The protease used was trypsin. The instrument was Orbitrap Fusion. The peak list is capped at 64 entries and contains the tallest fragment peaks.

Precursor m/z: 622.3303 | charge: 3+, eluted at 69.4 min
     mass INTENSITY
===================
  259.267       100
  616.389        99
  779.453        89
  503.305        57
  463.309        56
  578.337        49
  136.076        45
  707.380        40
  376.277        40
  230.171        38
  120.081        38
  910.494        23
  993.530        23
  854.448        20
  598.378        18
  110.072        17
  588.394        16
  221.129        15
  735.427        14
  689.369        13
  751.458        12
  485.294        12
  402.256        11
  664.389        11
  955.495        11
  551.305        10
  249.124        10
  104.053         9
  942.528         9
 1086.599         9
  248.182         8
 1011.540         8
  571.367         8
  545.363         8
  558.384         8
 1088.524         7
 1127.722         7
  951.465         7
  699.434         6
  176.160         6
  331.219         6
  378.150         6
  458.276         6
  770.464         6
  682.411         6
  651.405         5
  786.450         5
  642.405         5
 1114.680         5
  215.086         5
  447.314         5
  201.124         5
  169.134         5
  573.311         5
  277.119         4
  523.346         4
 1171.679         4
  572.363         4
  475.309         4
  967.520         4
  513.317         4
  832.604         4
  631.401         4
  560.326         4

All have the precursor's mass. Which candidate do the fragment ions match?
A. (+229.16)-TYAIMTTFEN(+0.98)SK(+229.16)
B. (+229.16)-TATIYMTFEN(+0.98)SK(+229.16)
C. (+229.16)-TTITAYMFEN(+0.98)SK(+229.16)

The answer is (+229.16)-TATIYMTFEN(+0.98)SK(+229.16), option B. The b and y ions that match come to 9 for A, 13 for B and 7 for C.

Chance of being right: 99%
Peak assignments:
104.053	immonium M
120.081	immonium F
136.076	immonium Y
221.129	int. TF-CO
230.171	whole tag
249.124	int. TF
277.119	int. FE
331.219	b1
376.277	y1
402.256	b2
463.309	y2
475.309	a3
485.294	b3-H2O
503.305	b3
560.326	y3-H2O
578.337	y3
588.394	a4
598.378	b4-H2O
616.389	b4
689.369	y4-H2O
707.380	y4
751.458	a5
779.453	b5
854.448	y5
910.494	b6
955.495	y6
993.530	b7-H2O
1011.540	b7